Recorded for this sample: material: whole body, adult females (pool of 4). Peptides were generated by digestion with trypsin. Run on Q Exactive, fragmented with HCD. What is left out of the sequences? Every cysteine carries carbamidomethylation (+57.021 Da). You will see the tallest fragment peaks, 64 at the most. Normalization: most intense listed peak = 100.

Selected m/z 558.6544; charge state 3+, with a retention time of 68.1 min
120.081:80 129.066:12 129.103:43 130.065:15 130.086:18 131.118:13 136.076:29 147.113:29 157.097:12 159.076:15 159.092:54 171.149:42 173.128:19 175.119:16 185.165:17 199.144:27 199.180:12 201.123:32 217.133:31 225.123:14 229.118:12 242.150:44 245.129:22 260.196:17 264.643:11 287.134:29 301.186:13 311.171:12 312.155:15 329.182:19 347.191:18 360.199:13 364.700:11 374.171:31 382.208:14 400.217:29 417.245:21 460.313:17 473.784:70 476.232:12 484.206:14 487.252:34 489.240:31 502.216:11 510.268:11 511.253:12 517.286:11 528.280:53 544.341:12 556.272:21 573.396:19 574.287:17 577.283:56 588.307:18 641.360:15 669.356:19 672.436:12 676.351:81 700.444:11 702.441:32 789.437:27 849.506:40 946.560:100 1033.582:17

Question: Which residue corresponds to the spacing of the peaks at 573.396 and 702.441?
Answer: That is a gap of 129.045, so it matches glutamate (E) (residue mass 129.043).

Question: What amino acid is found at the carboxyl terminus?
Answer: K, lysine.

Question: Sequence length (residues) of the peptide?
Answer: Peptide length = 15 residues.

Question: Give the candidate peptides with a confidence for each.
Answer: LQSAQISPFELSIIK
Confidence: high, 99%

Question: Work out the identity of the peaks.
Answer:
y1	147.113
y2	260.196
y4	460.313
y5	573.396
y6	702.441
y7	849.506
y8	946.560
y8^2	473.784
y9	1033.582
b2	242.150
b3	329.182
b4	400.217
b5	528.280
b6	641.360
y1-18	129.103
y1-17	130.086
b2-17	225.123
b3-18	311.171
b3-17	312.155
b4-18	382.208
b5-18	510.268
b5-17	511.253
a3	301.186
internal SA	159.076
internal IS-28	173.128
internal IS	201.123
internal PF-28	217.133
internal PF	245.129
internal QSA	287.134
internal PFE	374.171
internal PFEL	487.252
internal PFELS	574.287
imm F	120.081

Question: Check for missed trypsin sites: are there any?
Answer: None were missed.